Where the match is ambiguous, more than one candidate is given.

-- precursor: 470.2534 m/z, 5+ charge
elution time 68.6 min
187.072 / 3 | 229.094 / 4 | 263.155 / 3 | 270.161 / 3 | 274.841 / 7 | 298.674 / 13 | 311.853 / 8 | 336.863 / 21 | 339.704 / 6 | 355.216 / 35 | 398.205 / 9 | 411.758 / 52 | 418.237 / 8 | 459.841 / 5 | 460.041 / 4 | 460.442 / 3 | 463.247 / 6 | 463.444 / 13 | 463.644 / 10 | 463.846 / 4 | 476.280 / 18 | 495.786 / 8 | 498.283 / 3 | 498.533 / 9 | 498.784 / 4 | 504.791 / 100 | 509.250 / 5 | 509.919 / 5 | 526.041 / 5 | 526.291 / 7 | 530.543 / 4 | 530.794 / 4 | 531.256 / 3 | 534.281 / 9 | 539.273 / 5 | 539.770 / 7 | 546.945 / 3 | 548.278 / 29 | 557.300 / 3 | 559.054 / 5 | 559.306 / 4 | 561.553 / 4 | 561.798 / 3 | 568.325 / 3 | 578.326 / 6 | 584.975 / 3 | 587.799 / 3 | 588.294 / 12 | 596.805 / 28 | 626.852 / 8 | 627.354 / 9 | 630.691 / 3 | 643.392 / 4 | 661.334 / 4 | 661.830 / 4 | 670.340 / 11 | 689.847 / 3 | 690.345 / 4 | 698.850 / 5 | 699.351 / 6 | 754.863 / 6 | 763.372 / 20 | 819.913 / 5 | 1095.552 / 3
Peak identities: 187.07 (internal-GE), 229.09 (b_2+), 263.16 (y_4++), 274.84 (y_7+++), 298.67 (y_5++), 336.86 (y_9+++), 355.22 (y_6++), 411.76 (y_7++), 418.24 (y_11+++), 476.28 (y_8++), 495.79 (y_9-H2O++), 504.79 (y_9++), 539.27 (b_10-H2O++), 539.77 (b_10-NH3++), 548.28 (b_10++), 568.33 (y_15+++), 578.33 (y_10++), 587.80 (b_11-H2O++), 588.29 (b_11-NH3++), 596.81 (b_11++), 626.85 (y_11++), 627.35 (y_11++ isotope), 661.33 (b_12-H2O++), 661.83 (b_12-NH3++), 670.34 (b_12++), 689.85 (b_13-H2O++), 690.35 (b_13-H2O++ isotope), 698.85 (b_13++), 699.35 (b_13++ isotope), 754.86 (b_14-NH3++), 763.37 (b_14++), 819.91 (b_15++), 1095.55 (b_10+)
Call: NNETSVIHSLPFGELLAGHRR [99%]
Modifications: none | Chemical formula: C102H163N33O31 | Calculated mass: 2346.2193 Da | Intensity explained: 74% | From protein: Paternally-expressed gene 3 protein (Peg3, Q3URU2) | Residues: 826-846 | Observed mass: 2346.231 Da

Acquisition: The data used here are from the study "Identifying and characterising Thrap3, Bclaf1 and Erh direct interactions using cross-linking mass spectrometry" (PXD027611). The specimen is from Mus musculus. Nuclear extract anti-ARID1A IP on Protein G Dynabeads, on-bead DSSO cross-linking, Tris quench, LysC/trypsin digestion, high-pH reversed-phase fractionation (8 fractions), nanoLC C18 Orbitrap Lumos, CID-MS2/MS3 targeted on DSSO mass difference. Sample conditions: strain: mouse embryonic stem cells; material: nuclear extract; treatment: DSSO cross-linking; extract: anti-ARID1A immunoprecipitation, high-pH reversed-phase fractionated. The digestion used trypsin. The instrument was Orbitrap Fusion Lumos, and the fragmentation method was CID.